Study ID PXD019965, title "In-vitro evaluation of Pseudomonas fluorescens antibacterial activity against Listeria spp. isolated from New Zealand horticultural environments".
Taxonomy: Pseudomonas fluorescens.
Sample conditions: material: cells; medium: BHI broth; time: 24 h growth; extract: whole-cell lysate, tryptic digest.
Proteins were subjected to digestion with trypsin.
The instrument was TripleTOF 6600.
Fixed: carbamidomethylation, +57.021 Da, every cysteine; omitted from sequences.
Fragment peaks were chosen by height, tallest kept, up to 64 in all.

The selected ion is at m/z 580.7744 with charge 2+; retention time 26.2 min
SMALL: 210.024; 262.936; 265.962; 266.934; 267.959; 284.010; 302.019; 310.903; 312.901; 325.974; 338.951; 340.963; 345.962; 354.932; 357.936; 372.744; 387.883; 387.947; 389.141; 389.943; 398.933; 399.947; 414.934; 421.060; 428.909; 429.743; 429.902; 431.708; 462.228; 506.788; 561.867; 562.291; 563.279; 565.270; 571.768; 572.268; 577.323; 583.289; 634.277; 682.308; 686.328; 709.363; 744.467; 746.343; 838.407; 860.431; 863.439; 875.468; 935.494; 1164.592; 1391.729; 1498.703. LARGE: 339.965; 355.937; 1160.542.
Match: QGHEFGATTGR
Probability: 0.90
PTMs: none
Formula: C48H73N17O17
Theoretical neutral mass: 1159.5370 Da
Bonds covered: 3 of 10
Taxon: Pseudomonas fluorescens
Neutral mass: 1159.534 Da
Order not shown by the fragments: Q1-H3, G6-R11
Fragment ions: 562.291 y6 | 709.363 y7 | 838.407 y8 | 571.768 parent-H2O++ | 572.268 parent-NH3++ | 1160.542 parent